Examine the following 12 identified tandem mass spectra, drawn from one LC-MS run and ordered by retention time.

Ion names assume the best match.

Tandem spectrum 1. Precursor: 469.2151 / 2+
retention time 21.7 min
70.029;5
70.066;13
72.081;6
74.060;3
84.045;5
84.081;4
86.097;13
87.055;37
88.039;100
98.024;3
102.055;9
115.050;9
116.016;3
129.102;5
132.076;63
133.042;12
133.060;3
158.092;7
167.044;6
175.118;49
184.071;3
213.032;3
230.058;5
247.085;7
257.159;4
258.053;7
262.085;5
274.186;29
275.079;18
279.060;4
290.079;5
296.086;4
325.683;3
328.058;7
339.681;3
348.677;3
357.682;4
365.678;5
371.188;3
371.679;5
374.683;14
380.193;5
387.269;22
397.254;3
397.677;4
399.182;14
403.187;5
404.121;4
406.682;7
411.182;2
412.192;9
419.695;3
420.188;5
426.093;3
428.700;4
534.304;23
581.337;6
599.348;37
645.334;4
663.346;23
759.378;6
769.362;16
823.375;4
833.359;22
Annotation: y1 +R (175.12); y2 +V (274.19); y3 +I (387.27); y4 +M(ox) (534.30); y5 +E (663.35); y6 +C(cam) (823.38); y6²⁺ (412.19); b2 +NC(cam) (275.08); b3 +E (404.12); y1-NH3 (158.09); y2-NH3 (257.16); y5-CH4SO (599.35); y5-H2O (645.33); y6-CH4SO (759.38); y6-CH4SO²⁺ (380.19); y6-H2O²⁺ (403.19); b2-NH3 (258.05); a1 (87.06); a2 (247.09); immonium V (72.08); immonium E-H2O (84.05); immonium L/I (86.10); immonium E (102.06); immonium C(cam) (133.04)
Possible identities:
1) NC(cam)EM(ox)IVR	very strong
Monoisotopic mass: 936.4157 Da
Bond coverage: 6 of 6
Residues the ladder does not order: none

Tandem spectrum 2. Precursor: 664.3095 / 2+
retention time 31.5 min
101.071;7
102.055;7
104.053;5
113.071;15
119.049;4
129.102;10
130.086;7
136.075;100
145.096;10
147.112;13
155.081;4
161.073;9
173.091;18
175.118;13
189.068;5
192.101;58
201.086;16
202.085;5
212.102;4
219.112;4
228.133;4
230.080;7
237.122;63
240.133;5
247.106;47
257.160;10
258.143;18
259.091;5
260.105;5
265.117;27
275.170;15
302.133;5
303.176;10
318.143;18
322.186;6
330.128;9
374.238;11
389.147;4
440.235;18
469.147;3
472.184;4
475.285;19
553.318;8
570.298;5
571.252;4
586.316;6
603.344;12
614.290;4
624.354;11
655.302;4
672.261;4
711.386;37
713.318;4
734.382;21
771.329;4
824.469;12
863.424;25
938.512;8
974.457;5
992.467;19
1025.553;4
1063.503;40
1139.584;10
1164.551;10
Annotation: y1 +K (147.11); y2 +Q (275.17); y3 +V (374.24); y4 +T (475.29); y5 +Q (603.34); y6 +M (734.38); y7 +E (863.42); y8 +E (992.47); y9 +A (1063.50); y10 +T (1164.55); b2 +YT (265.12); y1-H2O (129.10); y1-NH3 (130.09); y2-H2O (257.16); y2-NH3 (258.14); y5-NH3 (586.32); y8-H2O (974.46); b2-H2O (247.11); b3-H2O (318.14); a2 (237.12); p-H2O²⁺ (655.30); internal TA-CO (145.10); internal TA-H2O (155.08); internal TA (173.09); internal AE (201.09); internal VQ (228.13); internal EE (259.09); internal MQ (260.11); internal TAE (302.13); internal AEE (330.13); internal EMQ (389.15); immonium Q (101.07); immonium E (102.06); immonium M (104.05); immonium Y (136.08)
Possible identities:
1) YTAEEMQTVQK	strong
Monoisotopic mass: 1326.6126 Da
Bond coverage: 10 of 10
Species: Sparus aurata
Residues the ladder does not order: none
Likely co-fragmented peptide: GMGGSNLSAIHQR, charge 2, m/z 664.33; its peaks: y1 (175.12); b2 (189.07); y2 (303.18); y3 (440.24); y4 (553.32); y5 (624.35); y6 (711.39); y7 (824.47); y8 (938.51); y11 (1139.58)

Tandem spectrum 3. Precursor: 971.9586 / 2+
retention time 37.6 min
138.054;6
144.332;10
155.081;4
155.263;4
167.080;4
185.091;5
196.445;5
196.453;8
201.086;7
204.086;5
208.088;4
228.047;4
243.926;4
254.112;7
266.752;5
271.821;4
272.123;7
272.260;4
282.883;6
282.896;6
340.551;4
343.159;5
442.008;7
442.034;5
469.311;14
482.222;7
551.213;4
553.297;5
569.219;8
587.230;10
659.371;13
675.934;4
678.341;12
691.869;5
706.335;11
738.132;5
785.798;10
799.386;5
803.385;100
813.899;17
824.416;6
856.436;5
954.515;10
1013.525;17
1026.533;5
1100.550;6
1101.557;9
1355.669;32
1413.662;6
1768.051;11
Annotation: y4 (469.31); y7 +EEE (856.44); y9 +AV (1026.53); y12 +EEE (1413.66); b2 +EA (201.09)
Possible identities:
1) EAVTEEEEAVEEEPPKK	strong
Monoisotopic mass: 1941.9055 Da
Bond coverage: 5 of 16
Species: Sparus aurata
Residues the ladder does not order: E1-A2, V3-E5, A9-V10, P14-K17
Likely co-fragmented peptide: EGEPSSPGTSPLPPSSNSSK, charge 2, m/z 971.46; its peaks: b6 (587.23); y7 (706.34); y8 (803.39); y10 (1013.53); y11 (1100.55); y14 (1355.67)

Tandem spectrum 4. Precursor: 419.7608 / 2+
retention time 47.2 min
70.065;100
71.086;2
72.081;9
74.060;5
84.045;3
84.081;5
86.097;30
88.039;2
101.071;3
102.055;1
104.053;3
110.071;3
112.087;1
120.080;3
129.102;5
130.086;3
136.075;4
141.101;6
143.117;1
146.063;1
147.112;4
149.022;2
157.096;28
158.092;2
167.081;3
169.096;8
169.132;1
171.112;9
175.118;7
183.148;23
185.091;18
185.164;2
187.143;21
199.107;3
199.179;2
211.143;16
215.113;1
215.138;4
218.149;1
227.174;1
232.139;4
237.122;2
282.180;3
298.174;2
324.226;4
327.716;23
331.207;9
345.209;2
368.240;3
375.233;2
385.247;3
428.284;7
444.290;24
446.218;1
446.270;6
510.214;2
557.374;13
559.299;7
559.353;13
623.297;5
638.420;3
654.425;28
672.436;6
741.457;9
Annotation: y1 +R (175.12); y2 +G (232.14); y3 +V (331.21); y4 +L (444.29); y5 +L (557.37); y6 +P (654.43); y6²⁺ (327.72); y7 +S (741.46); b2 +PS (185.09); y1-NH3 (158.09); y2-NH3 (215.11); b2-H2O (167.08); a2 (157.10); internal PL-CO (183.15); internal LL-CO (199.18); internal PL (211.14); internal LL (227.17); internal SPL (298.17); internal PLL (324.23); immonium P (70.07); immonium V (72.08); immonium L/I (86.10); immonium R-NH3 (112.09)
Possible identities:
1) PSPLLVGR	strong
Monoisotopic mass: 837.5072 Da
Bond coverage: 7 of 7
Residues the ladder does not order: none

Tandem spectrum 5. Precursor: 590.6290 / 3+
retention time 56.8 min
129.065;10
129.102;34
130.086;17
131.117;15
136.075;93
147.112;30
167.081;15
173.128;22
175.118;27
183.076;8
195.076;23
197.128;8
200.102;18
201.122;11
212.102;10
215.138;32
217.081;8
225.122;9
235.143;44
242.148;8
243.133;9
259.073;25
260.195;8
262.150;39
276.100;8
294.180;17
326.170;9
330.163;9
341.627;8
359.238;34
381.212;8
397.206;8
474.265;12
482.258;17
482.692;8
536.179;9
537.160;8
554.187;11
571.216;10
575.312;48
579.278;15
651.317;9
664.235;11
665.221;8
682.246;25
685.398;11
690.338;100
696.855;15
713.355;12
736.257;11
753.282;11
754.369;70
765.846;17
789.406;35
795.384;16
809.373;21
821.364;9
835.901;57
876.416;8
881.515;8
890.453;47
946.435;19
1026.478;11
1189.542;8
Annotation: y1 +K (147.11); y2 +F (294.18); y3 +S (381.21); y4 +T (482.26); y7 +PTD (795.38); y12²⁺ (696.86); y13²⁺ +D (754.37); y14²⁺ +Y (835.90); y1-H2O (129.10); y1-NH3 (130.09); y5-H2O (579.28); a2 (235.14); internal VEP (326.17); immonium Y (136.08)
Possible identities:
1) VYDNVRVEPTDTSFK	very strong
Monoisotopic mass: 1768.8632 Da
Bond coverage: 8 of 14
Species: Sparus aurata
Residues the ladder does not order: N4-E8, P9-D11
Likely co-fragmented peptide: QM(ox)YDQAQTVDTDALR, charge 3, m/z 590.94; its peaks: y1 (175.12); b2 (276.10); y3 (359.24); y4 (474.27); b4 (554.19); y5 (575.31); b5 (682.25); y6 (690.34); b6 (753.28); y7 (789.41); y8 (890.45)

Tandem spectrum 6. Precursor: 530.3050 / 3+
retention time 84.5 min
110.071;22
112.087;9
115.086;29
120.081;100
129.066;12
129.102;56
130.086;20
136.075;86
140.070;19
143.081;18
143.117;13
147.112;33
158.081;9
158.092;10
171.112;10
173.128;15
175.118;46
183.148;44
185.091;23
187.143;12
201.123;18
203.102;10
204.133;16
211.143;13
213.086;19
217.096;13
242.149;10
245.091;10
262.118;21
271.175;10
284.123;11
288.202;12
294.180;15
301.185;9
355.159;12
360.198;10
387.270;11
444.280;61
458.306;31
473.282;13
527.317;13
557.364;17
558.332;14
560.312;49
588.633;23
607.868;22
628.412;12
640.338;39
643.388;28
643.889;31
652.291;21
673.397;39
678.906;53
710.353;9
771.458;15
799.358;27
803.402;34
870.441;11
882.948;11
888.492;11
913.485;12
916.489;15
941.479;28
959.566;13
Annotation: y1 +K (147.11); y4 +PSI (444.28); y5 +I (557.36); y7 +DV (771.46); b5 (527.32); y1-H2O (129.10); y1-NH3 (130.09); immonium Y (136.08)
Possible identities:
1) IKGEVYQDVIPSIK	strong
Monoisotopic mass: 1587.8872 Da
Bond coverage: 5 of 13
Species: Sparus aurata
Residues the ladder does not order: I1-V5, Y6-Q7, D8-V9, P11-I13

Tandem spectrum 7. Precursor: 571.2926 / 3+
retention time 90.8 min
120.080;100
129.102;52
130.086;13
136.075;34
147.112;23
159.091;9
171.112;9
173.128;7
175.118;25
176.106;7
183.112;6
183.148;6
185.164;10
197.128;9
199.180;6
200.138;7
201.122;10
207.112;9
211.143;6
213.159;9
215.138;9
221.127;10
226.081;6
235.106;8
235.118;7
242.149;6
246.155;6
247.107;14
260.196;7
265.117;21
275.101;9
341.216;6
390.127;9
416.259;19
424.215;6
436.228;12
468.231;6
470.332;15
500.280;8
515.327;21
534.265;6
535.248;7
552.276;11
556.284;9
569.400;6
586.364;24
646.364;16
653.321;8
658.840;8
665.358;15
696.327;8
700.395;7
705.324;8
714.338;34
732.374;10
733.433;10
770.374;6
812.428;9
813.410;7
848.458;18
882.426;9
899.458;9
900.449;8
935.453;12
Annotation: y1 +K (147.11); y3 +NY (424.22); y4 +Q (552.28); y5 +L (665.36); y6 +F (812.43); y7 +S (899.46); b6 (714.34); b7 +V (813.41); y1-H2O (129.10); y1-NH3 (130.09); y4-H2O (534.27); y4-NH3 (535.25); b6-H2O (696.33); b8-H2O (882.43); a2 (215.14); immonium F (120.08); immonium Y (136.08)
Possible identities:
1) ELRAEDVSFLQNYK	very strong
Monoisotopic mass: 1710.8577 Da
Bond coverage: 7 of 13
Residues the ladder does not order: E1-D6, N12-Y13

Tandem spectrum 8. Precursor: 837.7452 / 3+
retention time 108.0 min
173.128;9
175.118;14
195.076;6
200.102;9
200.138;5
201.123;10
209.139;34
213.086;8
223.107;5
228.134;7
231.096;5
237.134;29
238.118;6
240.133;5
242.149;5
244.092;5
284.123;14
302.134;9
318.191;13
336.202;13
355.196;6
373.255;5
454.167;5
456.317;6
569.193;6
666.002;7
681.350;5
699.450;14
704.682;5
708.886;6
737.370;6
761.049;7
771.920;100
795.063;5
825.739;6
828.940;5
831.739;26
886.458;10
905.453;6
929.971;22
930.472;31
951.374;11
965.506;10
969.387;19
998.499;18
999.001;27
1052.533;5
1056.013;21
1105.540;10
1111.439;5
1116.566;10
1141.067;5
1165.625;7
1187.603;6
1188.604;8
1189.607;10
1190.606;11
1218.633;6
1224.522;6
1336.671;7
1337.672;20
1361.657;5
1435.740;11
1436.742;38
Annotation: y1 +R (175.12); y6 (699.45); y10 (1218.63); y13²⁺ +PAR (771.92); y15²⁺ +ND (886.46); y16²⁺ +S (929.97); y17²⁺ +H (998.50); y18²⁺ +D (1056.01); y19²⁺ +V (1105.54); y19³⁺ (737.37); y20²⁺ +A (1141.07); y20³⁺ (761.05); b2 +ET (231.10); b3 +A (302.13); b9 (969.39); b2-H2O (213.09); b3-H2O (284.12); b9-H2O (951.37); p-H2O³⁺ (831.74); internal LN-CO (200.14); internal LN (228.13); internal DHSN (454.17); y16²⁺+i (930.47); y17²⁺+i (999.00)
Possible identities:
1) ETAVDHSNDPARFQEDLLNIAR	strong
Monoisotopic mass: 2510.2150 Da
Bond coverage: 10 of 21
Species: Sparus aurata
Residues the ladder does not order: E1-T2, N8-D9, P10-R12, F13-D16, L17-A21

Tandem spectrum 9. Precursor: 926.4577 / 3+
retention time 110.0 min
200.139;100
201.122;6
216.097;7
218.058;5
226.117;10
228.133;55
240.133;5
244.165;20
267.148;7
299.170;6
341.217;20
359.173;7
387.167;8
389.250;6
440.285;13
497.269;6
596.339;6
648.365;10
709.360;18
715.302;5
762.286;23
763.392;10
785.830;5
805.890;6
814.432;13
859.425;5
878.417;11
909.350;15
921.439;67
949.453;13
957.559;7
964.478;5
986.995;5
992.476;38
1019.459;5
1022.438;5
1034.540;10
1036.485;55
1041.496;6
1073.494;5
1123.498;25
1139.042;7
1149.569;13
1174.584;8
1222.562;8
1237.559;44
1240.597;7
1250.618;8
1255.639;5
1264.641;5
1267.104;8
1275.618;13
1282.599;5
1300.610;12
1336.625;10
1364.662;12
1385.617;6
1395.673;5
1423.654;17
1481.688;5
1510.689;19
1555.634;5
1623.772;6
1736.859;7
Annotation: y3 +NKK (389.25); y6 +STA (648.37); y7 +D (763.39); y8 +D (878.42); y9 +A (949.45); y10 +S (1036.49); y11 +I (1149.57); y12 +T (1250.62); y13 +N (1364.66); y17 (1736.86); y19²⁺ +HV (987.00); y24²⁺ (1275.62); b2 +NI (228.13); b3 +A (299.17); b9 (1041.50); b12 +SAT (1300.61); y10-NH3 (1019.46); y20-H2O²⁺ (1034.54); y24-NH3²⁺ (1267.10); b12-H2O (1282.60); b13-H2O (1395.67); b15-H2O²⁺ (805.89); a2 (200.14); internal IS (201.12); internal NT (216.10)
Possible identities:
1) NIADDYIHVSATLNTISADDSTANKK	very strong
Monoisotopic mass: 2776.3515 Da
Bond coverage: 14 of 25
Species: Sparus aurata
Residues the ladder does not order: N1-I2, D4-I7, H8-V9, S10-T12, S21-A23, N24-K26

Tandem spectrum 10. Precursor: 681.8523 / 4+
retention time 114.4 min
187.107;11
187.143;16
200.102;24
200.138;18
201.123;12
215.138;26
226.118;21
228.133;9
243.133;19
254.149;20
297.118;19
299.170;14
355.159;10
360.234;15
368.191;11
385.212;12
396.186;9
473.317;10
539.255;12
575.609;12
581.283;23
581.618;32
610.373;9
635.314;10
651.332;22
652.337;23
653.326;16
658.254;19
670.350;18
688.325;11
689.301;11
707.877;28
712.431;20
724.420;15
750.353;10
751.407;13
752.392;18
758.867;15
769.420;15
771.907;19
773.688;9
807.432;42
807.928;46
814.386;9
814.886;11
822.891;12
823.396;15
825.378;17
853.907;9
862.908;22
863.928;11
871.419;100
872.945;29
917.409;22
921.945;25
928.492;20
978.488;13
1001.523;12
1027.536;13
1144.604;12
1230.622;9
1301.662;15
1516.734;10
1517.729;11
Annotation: y3 +GRK (360.23); y4 +L (473.32); y5 +H (610.37); y6 +N (724.42); y9 +C(cam)LF (1144.60); y12 +ENE (1516.73); y12²⁺ (758.87); y13²⁺ +Q (822.89); y14²⁺ +P (871.42); y14³⁺ (581.28); y15²⁺ +T (921.95); y16²⁺ +L (978.49); y19³⁺ +SLV (752.39); b2 +QA (200.10); b7 (670.35); b8 +V (769.42); y12-NH3²⁺ (750.35); y13-NH3²⁺ (814.39); y14-NH3²⁺ (862.91); b3-NH3 (297.12); b4-NH3 (396.19); b6-H2O (539.26); b7-H2O (652.34); b7-NH3 (653.33); b8-H2O (751.41); internal LT-CO (187.14); internal SL (201.12); internal LT (215.14); internal PQ (226.12); internal PQE (355.16); y14³⁺+i (581.62); y13-NH3²⁺+i (814.89); y13²⁺+i (823.40); y12+i (1517.73)
Possible identities:
1) QANVGSLVLTPQENEC(cam)LFNHLGRK	very strong
Monoisotopic mass: 2723.3813 Da
Bond coverage: 13 of 23
Species: Sparus aurata
Residues the ladder does not order: Q1-A2, N3-G5, S6-L7, E13-E15, C16-F18, G22-K24

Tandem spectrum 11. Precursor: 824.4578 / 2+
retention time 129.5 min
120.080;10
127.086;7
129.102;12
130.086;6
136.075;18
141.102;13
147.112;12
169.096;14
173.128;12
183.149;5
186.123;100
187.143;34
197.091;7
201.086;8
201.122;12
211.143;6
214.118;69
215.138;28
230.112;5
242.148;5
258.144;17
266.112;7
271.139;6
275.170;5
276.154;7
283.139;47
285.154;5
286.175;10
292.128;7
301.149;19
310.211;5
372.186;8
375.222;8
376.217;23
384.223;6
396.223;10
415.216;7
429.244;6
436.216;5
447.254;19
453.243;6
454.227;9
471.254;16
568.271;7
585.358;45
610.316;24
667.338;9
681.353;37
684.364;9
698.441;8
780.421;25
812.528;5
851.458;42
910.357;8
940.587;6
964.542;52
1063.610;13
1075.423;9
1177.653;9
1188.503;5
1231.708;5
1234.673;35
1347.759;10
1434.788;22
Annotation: y1 +K (147.11); y2 +Q (275.17); y3 +T (376.22); y4 +A (447.25); y5 +Y (610.32); y6 +A (681.35); y7 +V (780.42); y8 +A (851.46); y9 +L (964.54); y10 +V (1063.61); y11 +N (1177.65); y12 +G (1234.67); y13 +L (1347.76); y14 +S (1434.79); b2 +NV (214.12); b3 +S (301.15); b5 +LG (471.25); b7 +NV (684.36); y1-H2O (129.10); y1-NH3 (130.09); y2-NH3 (258.14); y4-H2O (429.24); b2-NH3 (197.09); b3-H2O (283.14); b4-H2O (396.22); b5-H2O (453.24); b5-NH3 (454.23); b6-NH3 (568.27); b7-NH3 (667.34); a2 (186.12); internal SL-CO (173.13); internal SL (201.12); internal TQ (230.11); internal AVA (242.15); internal GNV (271.14); internal LGN (285.15); internal SLGN (372.19); internal LGNV (384.22); immonium Y (136.08)
Possible identities:
1) NVSLGNVLAVAYATQK	very strong
Monoisotopic mass: 1646.8992 Da
Bond coverage: 14 of 15
Species: Sparus aurata
Residues the ladder does not order: N1-V2
Likely co-fragmented peptide: TLAEYQQLIPLVEK, charge 2, m/z 822.96; its peaks: b2 (215.14); y2 (276.15); b3 (286.18); y3 (375.22); b4 (415.22); y5 (585.36); y6 (698.44)

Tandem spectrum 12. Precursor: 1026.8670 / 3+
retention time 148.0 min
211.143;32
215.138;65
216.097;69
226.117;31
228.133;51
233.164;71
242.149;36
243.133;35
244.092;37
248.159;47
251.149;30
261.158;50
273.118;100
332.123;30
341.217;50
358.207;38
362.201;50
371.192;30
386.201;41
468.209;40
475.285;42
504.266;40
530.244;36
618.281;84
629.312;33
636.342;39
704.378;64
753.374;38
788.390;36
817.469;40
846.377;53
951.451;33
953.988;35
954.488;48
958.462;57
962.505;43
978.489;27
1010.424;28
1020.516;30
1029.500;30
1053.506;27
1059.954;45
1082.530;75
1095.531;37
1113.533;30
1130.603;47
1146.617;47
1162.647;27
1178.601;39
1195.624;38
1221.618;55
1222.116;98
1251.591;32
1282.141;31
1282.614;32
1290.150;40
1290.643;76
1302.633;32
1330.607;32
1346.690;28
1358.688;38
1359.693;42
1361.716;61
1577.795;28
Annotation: y4 (504.27); y6 +SI (704.38); y7 +L (817.47); y10 +DTL (1146.62); y12 +SQ (1361.72); b5 (530.24); b6 +V (629.31); b17-NH3²⁺ (958.46)
Possible identities:
1) SLEEAVARYQLELSQSQDTLLSIEEVK	strong
Monoisotopic mass: 3077.5768 Da
Bond coverage: 7 of 26
Species: Sparus aurata
Residues the ladder does not order: S1-A5, A7-Q15, S16-Q17, D18-L20, S22-I23, E24-K27
Likely co-fragmented peptide: SQGILHSFSGTETDRIWPYINSLLNTK, charge 3, m/z 1026.53; its peaks: b2 (216.10); y2 (248.16); b3 (273.12); y3 (362.20); b4 (386.20); y4 (475.29); b6 (636.34); y10 (1162.65)

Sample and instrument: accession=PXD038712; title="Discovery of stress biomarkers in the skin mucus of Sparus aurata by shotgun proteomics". The sample under study is from Sparus aurata. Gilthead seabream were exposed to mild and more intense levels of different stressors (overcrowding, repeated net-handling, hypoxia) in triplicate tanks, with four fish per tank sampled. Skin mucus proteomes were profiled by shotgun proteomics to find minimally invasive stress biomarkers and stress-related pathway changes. Conditions of this sample: material: skin mucus; treatment: hypoxia. The enzyme used for digestion was trypsin. Tandem mass spectra were obtained on Q Exactive.